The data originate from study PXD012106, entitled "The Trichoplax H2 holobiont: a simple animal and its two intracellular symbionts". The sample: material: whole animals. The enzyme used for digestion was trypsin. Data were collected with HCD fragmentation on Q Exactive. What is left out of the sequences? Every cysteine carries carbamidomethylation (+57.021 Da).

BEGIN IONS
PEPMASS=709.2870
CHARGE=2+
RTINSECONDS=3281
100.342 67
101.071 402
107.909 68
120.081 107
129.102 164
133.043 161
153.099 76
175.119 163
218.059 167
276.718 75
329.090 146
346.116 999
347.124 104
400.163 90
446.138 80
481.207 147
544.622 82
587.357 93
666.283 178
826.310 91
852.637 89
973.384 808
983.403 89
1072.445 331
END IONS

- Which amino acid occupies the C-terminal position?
  Lysine, symbol K.

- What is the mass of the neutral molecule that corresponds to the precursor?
  M = (m/z − 1.00728) × 2 = 1416.559 Da.

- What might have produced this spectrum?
  CGQVFCGQCSSK
Match confidence: 99%

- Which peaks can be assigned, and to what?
  - b3, 346.12
- y8, 973.38
- imm Q, 101.07
- y9, 1072.45
- y6, 666.28
- b2, 218.06
- y1-H2O, 129.10
- a1, 133.04
- y4, 481.21
- b3-NH3, 329.09
- imm F, 120.08
- y7, 826.31

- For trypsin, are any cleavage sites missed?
  It has none.

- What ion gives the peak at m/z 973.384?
  m/z 973.384 is labelled y8, which refers to the last 8 residues (FCGQCSSK), charge 1+.

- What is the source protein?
  Hepatocyte growth factor-regulated tyrosine kinase substrate (TRIADDRAFT_20773, B3RN18, Trichoplax adhaerens), residues 197 to 208.

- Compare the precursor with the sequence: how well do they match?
  The deviation from the calculated m/z of 709.2865 is +0.7 ppm.